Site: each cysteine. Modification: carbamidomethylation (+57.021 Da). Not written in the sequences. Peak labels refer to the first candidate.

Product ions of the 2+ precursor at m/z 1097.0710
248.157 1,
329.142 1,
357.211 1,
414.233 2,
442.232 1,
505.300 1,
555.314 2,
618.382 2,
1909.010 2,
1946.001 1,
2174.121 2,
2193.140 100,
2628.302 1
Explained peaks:
m/z 248.157: y2
m/z 505.300: y5
m/z 618.382: y6
m/z 442.232: b5
m/z 555.314: b6
m/z 1946.001: b19
m/z 414.233: a5
m/z 2193.140: parent
Putative peptide: LGDVGITEVFSDRADLSGITK [90%]
Mods: none | Elemental formula: C95H157N25O34 | Error: -2.3 ppm | Share of listed intensity explained: 94% | Protein match: Alpha-1-antiproteinase (SERPINA1, P34955) | Position in protein: 325-345 | Cleavage: one end was not made by the enzyme | Order taken from the database: L1-G5, T7-D15, S17-I19, T20-K21

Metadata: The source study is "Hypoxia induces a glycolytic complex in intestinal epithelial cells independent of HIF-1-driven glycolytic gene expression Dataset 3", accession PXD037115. The sample comes from Homo sapiens. The study asks how hypoxia promotes glycolysis beyond HIF-1-driven transcription of glycolytic enzymes. Rate-limiting glycolytic enzymes were immunoprecipitated from Caco-2 intestinal epithelial cells kept in normoxia or hypoxia (1% O2), and their interactomes were analysed by mass spectrometry. Recorded for this sample: strain: Caco-2; material: cells. The proteins had been digested by trypsin. Measured on Q Exactive. Charge deconvolution was applied to those fragments whose charge was readable.